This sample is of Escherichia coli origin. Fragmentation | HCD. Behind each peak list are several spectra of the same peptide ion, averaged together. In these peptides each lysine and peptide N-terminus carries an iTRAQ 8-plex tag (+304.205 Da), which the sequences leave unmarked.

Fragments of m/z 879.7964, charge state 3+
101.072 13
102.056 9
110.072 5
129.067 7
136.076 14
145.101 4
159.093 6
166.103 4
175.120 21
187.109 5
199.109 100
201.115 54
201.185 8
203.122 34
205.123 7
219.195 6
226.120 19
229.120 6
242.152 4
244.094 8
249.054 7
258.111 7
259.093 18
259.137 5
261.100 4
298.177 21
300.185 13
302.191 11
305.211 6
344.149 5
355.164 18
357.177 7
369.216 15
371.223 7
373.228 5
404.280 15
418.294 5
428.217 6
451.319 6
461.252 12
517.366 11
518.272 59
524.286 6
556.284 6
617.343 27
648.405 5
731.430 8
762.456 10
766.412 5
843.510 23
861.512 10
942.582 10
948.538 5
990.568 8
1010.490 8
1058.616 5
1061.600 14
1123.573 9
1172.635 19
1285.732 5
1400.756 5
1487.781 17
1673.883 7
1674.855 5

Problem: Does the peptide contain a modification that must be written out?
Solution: None to report.

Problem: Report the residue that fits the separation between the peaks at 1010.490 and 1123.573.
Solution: The gap equals 113.083 and corresponds to leucine or isoleucine (L/I), which has a residue mass of 113.084.

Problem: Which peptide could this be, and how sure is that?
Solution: VLMNVEAPQEVIDELETTFR (confidence 99%)

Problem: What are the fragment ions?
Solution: Imm-Q 101.072, Imm-E 102.056, y1 175.120, y3-H2O^2+ 203.122, intact tag 305.211, PQE internal 355.164, QEV internal 357.177, b1 404.280, b2 517.366, y4 524.286, b3 648.405, b4 762.456, y6 766.412, b5-H2O 843.510, b5 861.512, b6 990.568, y8 1010.490, b7 1061.600, y9 1123.573

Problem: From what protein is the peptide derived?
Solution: Small ribosomal subunit protein bS6 (rpsF, P02358), residues 60 to 79.

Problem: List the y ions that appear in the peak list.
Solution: y1, y4, y6, y8 and y9.

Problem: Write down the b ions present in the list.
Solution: b1, b2, b3, b4, b5, b6 and b7.

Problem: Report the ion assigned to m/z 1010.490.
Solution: The peak at m/z 1010.490 is y8: the last 8 residues (DELETTFR), charge 1+.